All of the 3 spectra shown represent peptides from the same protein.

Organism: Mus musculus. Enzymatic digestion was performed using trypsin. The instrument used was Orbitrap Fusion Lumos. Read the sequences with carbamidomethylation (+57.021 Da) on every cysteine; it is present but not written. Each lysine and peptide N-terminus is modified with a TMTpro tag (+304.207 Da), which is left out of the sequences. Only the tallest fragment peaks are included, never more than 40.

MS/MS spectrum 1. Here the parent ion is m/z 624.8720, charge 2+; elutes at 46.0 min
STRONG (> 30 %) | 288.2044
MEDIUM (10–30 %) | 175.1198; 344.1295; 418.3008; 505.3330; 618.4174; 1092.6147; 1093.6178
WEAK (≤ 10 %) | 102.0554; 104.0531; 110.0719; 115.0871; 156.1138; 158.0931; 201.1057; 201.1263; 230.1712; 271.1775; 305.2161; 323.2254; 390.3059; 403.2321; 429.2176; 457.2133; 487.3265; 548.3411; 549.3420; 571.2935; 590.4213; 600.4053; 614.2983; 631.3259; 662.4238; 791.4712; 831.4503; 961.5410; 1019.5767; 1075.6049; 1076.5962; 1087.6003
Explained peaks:
* 104.0531 = imm M
* 158.0931 = y1-17
* 175.1198 = y1
* 201.1263 = int. SL
* 271.1775 = y2-17
* 288.2044 = y2
* 305.2161 = intact tag
* 344.1295 = int. PMD
* 390.3059 = a1
* 403.2321 = y3
* 418.3008 = b1
* 429.2176 = int. SLPM
* 457.2133 = int. LPMD
* 487.3265 = b2-18
* 505.3330 = b2
* 590.4213 = a3
* 600.4053 = b3-18
* 614.2983 = y5-17
* 618.4174 = b3
* 631.3259 = y5
* 831.4503 = y7
* 961.5410 = b6
Candidate peptides:
#1 LSLPMDIR [0.99]

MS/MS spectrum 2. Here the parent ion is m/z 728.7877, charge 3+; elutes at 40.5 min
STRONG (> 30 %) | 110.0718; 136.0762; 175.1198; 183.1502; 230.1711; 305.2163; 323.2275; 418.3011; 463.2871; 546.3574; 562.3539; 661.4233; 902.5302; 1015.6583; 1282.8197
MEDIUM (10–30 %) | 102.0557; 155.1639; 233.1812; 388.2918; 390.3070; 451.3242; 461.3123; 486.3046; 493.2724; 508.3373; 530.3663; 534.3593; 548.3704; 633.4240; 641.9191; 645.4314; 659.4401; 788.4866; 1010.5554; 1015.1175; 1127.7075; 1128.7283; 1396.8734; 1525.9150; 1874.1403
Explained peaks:
* 102.0557 = imm E
* 175.1198 = y1
* 305.2163 = intact tag
* 390.3070 = a1
* 418.3011 = b1
* 486.3046 = y4
* 508.3373 = y6^2+
* 546.3574 = b2
* 641.9191 = y9^2+
* 659.4401 = b3
* 788.4866 = b4
* 902.5302 = b5
* 1015.6583 = y6
* 1128.7283 = y7
* 1282.8197 = y9
* 1396.8734 = y10
* 1525.9150 = y11
Candidate peptides:
#1 LQLENPGLPKPLTR [0.99]

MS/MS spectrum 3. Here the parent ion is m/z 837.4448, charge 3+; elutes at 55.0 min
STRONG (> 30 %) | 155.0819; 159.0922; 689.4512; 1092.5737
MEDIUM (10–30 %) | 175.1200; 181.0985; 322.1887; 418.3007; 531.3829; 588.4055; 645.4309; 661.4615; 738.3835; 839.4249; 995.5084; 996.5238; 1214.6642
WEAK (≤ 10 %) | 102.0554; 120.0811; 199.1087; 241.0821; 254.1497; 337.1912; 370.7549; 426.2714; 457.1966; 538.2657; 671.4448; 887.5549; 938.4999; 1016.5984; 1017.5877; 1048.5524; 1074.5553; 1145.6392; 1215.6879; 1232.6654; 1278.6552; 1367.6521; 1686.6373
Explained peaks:
* 102.0554 = imm E
* 120.0811 = imm F
* 155.0819 = int. PG
* 159.0922 = imm W
* 175.1200 = y1
* 181.0985 = int. TP-18
* 199.1087 = int. TP
* 254.1497 = int. PGV
* 322.1887 = y2
* 418.3007 = b1
* 457.1966 = int. PTEE
* 531.3829 = b2
* 538.2657 = y4
* 588.4055 = b3
* 661.4615 = a4
* 671.4448 = b4-18
* 689.4512 = b4
* 738.3835 = y6
* 839.4249 = y7
* 887.5549 = b6
* 938.4999 = y8
* 995.5084 = y9
* 1016.5984 = b7
* 1074.5553 = y10-18
* 1092.5737 = y10
* 1145.6392 = b8
* 1214.6642 = b9-18
* 1232.6654 = b9
* 1278.6552 = y11
Candidate peptides:
#1 LLGTPTEESWPGVTSISEFR [0.99]

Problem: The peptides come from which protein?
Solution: Cyclin-dependent kinase 18 (Cdk18, Q04899).

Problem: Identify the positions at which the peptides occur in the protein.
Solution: LSLPMDIR (74-81), LQLENPGLPKPLTR (90-103), LLGTPTEESWPGVTSISEFR (333-352).

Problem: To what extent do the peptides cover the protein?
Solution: 42 of 451 amino acid residues (9%).